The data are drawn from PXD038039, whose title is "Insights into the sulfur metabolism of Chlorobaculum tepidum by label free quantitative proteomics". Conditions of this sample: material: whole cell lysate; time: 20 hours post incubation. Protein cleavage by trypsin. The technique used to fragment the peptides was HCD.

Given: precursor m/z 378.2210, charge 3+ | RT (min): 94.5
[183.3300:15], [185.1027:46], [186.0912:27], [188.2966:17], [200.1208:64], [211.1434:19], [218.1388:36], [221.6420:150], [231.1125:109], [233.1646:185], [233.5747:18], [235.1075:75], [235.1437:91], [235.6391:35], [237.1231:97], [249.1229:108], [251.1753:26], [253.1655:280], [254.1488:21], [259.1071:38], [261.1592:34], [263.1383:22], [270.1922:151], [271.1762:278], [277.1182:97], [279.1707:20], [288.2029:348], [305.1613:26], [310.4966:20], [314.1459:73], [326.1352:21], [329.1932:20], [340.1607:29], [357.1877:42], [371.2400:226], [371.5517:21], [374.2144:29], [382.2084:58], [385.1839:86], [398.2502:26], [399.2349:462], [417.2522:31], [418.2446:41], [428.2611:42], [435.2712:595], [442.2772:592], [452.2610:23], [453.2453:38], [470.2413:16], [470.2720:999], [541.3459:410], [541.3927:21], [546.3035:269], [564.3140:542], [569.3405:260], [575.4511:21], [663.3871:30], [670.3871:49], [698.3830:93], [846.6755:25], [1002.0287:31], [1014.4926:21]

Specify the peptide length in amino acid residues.
9 amino acid residues.

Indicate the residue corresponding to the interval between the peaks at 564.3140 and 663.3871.
A residue mass of 99.0684, that of valine (V), matches the observed gap of 99.0731.

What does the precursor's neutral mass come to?
1131.641 Da = 3 × (m/z − 1.00728).

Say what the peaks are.
200.1208: b(3)++
218.1388: y(3)++
233.1646: internal FI-CO
235.6391: b(4)++
249.1229: internal EF-CO
253.1655: b(2)-NH3
259.1071: internal EF-H2O
261.1592: internal FI
270.1922: b(2)
271.1762: y(2)-NH3
277.1182: internal EF
288.2029: y(2)
357.1877: internal REA
371.2400: a(3)
382.2084: b(3)-NH3
399.2349: b(3)
418.2446: y(3)-NH3
435.2712: y(3)
442.2772: a(4)
452.2610: b(4)-H2O
453.2453: b(4)-NH3
470.2720: b(4)
541.3459: a(5)
546.3035: y(4)-H2O
564.3140: y(4)
569.3405: b(5)
663.3871: y(5)
670.3871: a(6)
698.3830: b(6)

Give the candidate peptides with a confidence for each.
IREAVEFIR (confidence 99%)

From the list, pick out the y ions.
y2, y3, y4 and y5.

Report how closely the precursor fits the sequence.
From the calculated m/z, 378.2206, an error of +1.0 ppm follows.

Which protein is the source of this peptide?
Purine nucleoside phosphorylase (deoD, Q8KBH2), residues 8 to 16.